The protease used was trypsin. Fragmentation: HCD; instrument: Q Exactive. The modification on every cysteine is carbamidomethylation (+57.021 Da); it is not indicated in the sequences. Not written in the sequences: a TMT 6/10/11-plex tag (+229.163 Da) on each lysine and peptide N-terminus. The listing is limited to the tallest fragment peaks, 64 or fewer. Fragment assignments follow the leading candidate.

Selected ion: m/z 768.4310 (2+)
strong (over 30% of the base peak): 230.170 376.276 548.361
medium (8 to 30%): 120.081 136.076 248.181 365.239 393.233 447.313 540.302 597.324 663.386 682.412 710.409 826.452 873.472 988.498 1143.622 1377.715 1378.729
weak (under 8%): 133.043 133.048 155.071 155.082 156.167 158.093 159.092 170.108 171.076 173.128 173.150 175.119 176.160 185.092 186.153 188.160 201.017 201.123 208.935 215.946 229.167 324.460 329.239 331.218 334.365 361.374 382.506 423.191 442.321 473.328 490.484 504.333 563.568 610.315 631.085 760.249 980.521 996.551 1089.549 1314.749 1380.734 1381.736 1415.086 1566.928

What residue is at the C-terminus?
Lysine, K.

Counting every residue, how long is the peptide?
It has 9 residues.

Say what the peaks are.
cleaved tag	230.17
y1	376.28
y3	548.36
b1	393.23
b6	988.50
b3	597.32
a1	365.24
b2	540.30
y5	826.45
imm(F)	120.08
y4	663.39
a4	682.41
y2	447.31
b5	873.47
y8	1143.62
imm(Y)	136.08
b4	710.41
y7	996.55
b7	1089.55

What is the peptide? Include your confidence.
YFGIYDTAK
Certainty: secure, 99%
Competing matches: none found